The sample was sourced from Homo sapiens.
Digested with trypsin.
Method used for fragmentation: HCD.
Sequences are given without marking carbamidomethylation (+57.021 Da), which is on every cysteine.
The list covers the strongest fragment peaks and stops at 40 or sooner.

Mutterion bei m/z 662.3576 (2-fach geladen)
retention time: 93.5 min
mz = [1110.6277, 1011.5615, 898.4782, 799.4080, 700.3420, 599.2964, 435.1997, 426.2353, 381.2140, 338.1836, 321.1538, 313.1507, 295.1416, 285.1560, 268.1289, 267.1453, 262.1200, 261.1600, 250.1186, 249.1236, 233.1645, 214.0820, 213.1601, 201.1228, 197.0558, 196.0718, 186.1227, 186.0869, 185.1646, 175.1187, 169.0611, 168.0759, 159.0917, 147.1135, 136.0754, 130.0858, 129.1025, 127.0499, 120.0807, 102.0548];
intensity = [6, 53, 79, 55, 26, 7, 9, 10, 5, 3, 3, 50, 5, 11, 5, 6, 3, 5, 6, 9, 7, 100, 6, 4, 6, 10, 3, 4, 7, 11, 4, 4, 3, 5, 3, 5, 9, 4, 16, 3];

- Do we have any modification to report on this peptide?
  Yes, it bears acetylation on the N-terminus.

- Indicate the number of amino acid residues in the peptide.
  11 residues in total.

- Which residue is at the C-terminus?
  Arginine, symbol R.

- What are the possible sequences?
  1. [Acetyl]-GNVIVVTFNYR, confident, 99%

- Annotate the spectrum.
  immonium F (120.0807), immonium Y (136.0754), y1 (175.1187), int VI-CO (185.1646), a2 (186.0869), b2-H2O (196.0718), b2-NH3 (197.0558), int VT (201.1228), int VI (213.1601), b2 (214.0820), int TF (249.1236), int FN (262.1200), a3 (285.1560), b3-H2O (295.1416), b3 (313.1507), y2-NH3 (321.1538), y2 (338.1836), b4 (426.2353), y3-NH3 (435.1997), y4 (599.2964), y5 (700.3420), y6 (799.4080), y7 (898.4782), y8 (1011.5615), y9 (1110.6277)

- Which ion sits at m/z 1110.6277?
  For m/z 1110.6277, the assignment is y9: the last 9 residues (VIVVTFNYR), charge 1+.

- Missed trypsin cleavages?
  No, none.

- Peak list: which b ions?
  b2, b3 and b4.

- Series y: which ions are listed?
  y1, y2, y4, y5, y6, y7, y8 and y9.